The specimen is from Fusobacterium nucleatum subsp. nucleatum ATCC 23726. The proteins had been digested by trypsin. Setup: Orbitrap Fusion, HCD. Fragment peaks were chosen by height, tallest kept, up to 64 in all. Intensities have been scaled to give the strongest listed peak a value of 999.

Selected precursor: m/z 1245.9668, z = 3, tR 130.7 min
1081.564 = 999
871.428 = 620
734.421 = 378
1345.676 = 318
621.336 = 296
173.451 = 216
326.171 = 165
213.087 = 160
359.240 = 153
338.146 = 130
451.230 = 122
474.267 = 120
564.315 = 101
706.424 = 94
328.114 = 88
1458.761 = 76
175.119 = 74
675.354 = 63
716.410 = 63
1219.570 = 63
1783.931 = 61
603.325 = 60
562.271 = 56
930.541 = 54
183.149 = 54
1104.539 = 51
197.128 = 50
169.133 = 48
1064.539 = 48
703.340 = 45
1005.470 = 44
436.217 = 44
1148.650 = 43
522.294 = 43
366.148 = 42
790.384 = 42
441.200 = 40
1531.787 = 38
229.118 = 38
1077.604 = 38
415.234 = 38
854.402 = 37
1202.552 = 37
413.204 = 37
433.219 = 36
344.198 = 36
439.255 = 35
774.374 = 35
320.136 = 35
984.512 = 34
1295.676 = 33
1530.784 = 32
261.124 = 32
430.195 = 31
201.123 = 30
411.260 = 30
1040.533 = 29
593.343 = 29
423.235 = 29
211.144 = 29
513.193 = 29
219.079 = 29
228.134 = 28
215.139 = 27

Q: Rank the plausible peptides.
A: EAHLLGIPVFAM[Oxidation]IDTNVDPDLITYPIPANDDAIR
Confidence in the match: 0.99

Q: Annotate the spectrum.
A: 1081.564 is y10, 871.428 is y8, 734.421 is b7, 1345.676 is y12, 621.336 is b6, 326.171 is internal-PDL, 213.087 is internal-DP, 359.240 is y3, 338.146 is b3, 451.230 is b4, 474.267 is y4, 564.315 is b5, 706.424 is a7, 328.114 is internal-DPD, 1458.761 is y13, 175.119 is y1, 675.354 is internal-PVFAM[Oxidation]I, 716.410 is b7-H2O, 1783.931 is y16, 603.325 is b6-H2O, 562.271 is internal-PVFAM[Oxidation], 930.541 is b9, 183.149 is internal-IP-CO, 197.128 is internal-PV, 169.133 is internal-PV-CO, 1064.539 is y10-NH3, 703.340 is y6, 436.217 is y8++, 1148.650 is b11, 366.148 is internal-FAM[Oxidation], 441.200 is internal-DPDL, 229.118 is internal-ID, 1077.604 is b10, 415.234 is internal-PVFA, 854.402 is y8-NH3, 433.219 is b4-H2O, 344.198 is internal-PVF, 439.255 is internal-PDLI, 774.374 is y7, 320.136 is b3-H2O, 984.512 is y9, 1295.676 is b12, 261.124 is internal-YP, 430.195 is internal-DTNV, 201.123 is internal-ID-CO, 593.343 is a6, 423.235 is a4, 211.144 is internal-IP, 513.193 is internal-PANDD, 219.079 is internal-AM[Oxidation], 215.139 is internal-IT

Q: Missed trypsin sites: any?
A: None.

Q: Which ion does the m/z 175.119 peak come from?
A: Assignment for m/z 175.119: y1, i.e. the last residue (R), charge 1+.

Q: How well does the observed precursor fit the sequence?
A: The theoretical m/z is 1245.9695, which gives an error of -2.1 ppm.

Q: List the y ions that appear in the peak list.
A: y1, y3, y4, y6, y7, y8, y9, y10, y12, y13 and y16.